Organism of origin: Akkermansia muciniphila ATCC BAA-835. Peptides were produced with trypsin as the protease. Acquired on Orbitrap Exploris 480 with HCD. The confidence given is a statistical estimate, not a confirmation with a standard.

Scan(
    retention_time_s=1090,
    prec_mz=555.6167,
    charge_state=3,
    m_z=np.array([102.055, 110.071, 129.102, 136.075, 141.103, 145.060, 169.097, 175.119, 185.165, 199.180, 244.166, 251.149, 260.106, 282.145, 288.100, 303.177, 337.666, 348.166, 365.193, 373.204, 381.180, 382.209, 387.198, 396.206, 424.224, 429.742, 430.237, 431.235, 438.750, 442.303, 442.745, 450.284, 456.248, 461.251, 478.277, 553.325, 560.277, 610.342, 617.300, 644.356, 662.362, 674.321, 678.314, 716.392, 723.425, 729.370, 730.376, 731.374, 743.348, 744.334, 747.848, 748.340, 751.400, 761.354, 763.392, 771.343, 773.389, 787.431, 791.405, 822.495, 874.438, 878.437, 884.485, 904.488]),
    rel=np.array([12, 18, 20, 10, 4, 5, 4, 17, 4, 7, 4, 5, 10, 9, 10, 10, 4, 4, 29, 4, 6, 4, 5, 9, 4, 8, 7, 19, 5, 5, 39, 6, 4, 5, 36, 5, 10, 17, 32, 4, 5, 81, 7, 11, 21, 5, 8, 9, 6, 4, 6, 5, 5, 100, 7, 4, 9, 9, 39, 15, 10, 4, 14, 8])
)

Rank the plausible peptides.
LNHLPSELSGGEQQR (very strong)

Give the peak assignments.
- E immonium, 102.055
- H immonium, 110.071
- SG internal, 145.060
- y1, 175.119
- HL internal, 251.149
- y2, 303.177
- y6^2, 337.666
- b3-NH3, 348.166
- b3, 365.193
- y7^2, 381.180
- b7-H2O^2, 387.198
- b7^2, 396.206
- y3, 431.235
- a4, 450.284
- b4-NH3, 461.251
- b4, 478.277
- y4, 560.277
- y5, 617.300
- b6-H2O, 644.356
- b6, 662.362
- y6, 674.321
- y7-H2O, 743.348
- y7, 761.354
- b7-H2O, 773.389
- b7, 791.405
- y8, 874.438
- b8, 904.488

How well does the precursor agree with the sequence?
theoretical_mz=555.6165; error=+0.3 ppm.

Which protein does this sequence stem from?
ABC transporter related (Amuc_0403, B2UNC9), residues 132 to 146.

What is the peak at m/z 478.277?
Ion b4 is the peak at m/z 478.277: the first 4 residues (LNHL), charge 1+.